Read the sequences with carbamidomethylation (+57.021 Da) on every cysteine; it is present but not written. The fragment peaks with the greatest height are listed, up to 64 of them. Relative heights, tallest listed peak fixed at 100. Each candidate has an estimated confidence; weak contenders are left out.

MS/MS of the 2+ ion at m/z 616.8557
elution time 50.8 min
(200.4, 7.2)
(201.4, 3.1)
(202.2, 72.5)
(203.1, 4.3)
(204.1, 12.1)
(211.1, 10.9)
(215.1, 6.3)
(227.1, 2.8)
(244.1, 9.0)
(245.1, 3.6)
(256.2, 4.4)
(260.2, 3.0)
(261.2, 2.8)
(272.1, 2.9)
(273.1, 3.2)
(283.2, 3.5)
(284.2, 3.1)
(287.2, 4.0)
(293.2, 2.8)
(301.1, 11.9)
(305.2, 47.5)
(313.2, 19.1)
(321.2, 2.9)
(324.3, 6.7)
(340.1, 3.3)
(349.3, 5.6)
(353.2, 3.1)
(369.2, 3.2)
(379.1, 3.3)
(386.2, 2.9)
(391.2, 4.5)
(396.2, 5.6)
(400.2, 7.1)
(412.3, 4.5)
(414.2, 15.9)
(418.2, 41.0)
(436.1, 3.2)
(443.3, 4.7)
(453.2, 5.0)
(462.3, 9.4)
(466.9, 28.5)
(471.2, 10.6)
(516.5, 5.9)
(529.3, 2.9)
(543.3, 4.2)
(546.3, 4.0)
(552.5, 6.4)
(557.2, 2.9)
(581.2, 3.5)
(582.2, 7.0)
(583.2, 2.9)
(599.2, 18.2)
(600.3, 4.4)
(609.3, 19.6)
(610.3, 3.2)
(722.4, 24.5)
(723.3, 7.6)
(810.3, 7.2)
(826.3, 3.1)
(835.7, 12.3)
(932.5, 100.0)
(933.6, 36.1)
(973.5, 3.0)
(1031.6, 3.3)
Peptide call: SNVPILFLSSR [99%]
Modified residues: none; Cleavages seen: 7 of 10; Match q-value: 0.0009; Source protein: Sensory transduction protein BceR (bceR, O34951); Residues: 71-81; Stretches of unproven order: S1-N2, S9-R11
Explained peaks:
- y8, 932.5
- b2, 202.2
- y5²⁺, 305.2
- y7²⁺, 418.2
- y8 iso1, 933.6
- y8²⁺, 466.9
- y6, 722.4
- y5, 609.3
- y7, 835.7
- b3, 301.1
- y4, 462.3
- y2-H2O, 244.1
- y6 iso1, 723.3
- y3, 349.3
- b3-H2O, 283.2
- y9, 1031.6
- y5 iso1, 610.3
- a3, 273.1

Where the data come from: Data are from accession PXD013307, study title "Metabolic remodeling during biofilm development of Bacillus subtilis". Derived from Bacillus subtilis subsp. subtilis NCIB 3610 = ATCC 6051 = DSM 10. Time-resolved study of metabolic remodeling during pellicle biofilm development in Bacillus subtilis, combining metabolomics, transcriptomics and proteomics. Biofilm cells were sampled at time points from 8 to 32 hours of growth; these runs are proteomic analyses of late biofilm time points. Sample details: strain: NCIB 3610; material: pellicle biofilm cells; time: 28 h. The digesting enzyme was trypsin. Fragmentation by HCD. The fragment scans are low resolution (about ±0.5 m/z).